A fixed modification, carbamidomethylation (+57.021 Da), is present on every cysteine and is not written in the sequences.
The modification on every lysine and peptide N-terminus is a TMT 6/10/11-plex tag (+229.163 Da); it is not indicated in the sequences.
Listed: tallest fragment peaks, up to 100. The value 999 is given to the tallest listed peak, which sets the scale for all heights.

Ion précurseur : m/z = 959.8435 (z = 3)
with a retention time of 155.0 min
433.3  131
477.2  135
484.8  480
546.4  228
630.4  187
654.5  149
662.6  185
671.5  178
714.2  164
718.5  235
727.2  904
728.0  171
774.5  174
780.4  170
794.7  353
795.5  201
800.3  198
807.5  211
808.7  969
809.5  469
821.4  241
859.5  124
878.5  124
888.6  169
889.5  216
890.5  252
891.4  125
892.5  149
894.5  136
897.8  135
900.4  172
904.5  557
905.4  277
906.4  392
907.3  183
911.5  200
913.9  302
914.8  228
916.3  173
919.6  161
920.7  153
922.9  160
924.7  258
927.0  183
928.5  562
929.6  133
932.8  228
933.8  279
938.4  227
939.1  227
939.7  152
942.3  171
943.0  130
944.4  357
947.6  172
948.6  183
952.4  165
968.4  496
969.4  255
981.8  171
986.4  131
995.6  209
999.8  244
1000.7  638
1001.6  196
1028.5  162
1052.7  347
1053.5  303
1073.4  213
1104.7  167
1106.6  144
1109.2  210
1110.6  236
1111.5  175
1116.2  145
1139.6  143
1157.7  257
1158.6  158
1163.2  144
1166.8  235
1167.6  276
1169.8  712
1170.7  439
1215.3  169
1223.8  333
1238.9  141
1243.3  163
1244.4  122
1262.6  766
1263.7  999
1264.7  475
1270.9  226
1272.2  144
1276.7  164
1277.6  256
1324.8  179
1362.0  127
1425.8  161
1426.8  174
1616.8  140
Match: AQQIHSQSSQQYPLYDLDLGK - almost certain
Molecular formula: C122[13C]8H203N31[15N]2O40
Monoisotopic mass: 2876.5074 Da
Precursor mass error: +0.4 ppm
Bonds covered: 13 of 20
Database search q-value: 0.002
From protein: Desmoplakin (Dsp, E9Q557)
Position in protein: 847-867
Measured neutral mass: 2876.509 Da
Stretches of unproven order: A1-I4, S8-Q10, P13-L14, G20-K21
Ions assigned: 433.3 y2, 546.4 y3, 727.2 b11^2, 774.5 y5, 807.5 b5, 808.7 b12^2, 889.5 y6, 894.5 b6, 904.5 b14-18^2, 913.9 b14^2, 928.5 y14^2, 1052.7 y7 or b16^2, 1104.7 y17^2, 1109.2 b17^2, 1166.8 b18^2, 1262.6 y9, 1324.8 b10, 1425.8 y10, 1426.8 y10 13C

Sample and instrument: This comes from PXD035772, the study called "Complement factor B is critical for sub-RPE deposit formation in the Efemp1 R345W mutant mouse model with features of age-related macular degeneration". The sample derives from Mus musculus. The peptides come from proteins digested with trypsin. Spectra were acquired by CID fragmentation; the instrument was Orbitrap Fusion Lumos. Fragment m/z values are accurate only to about 0.5.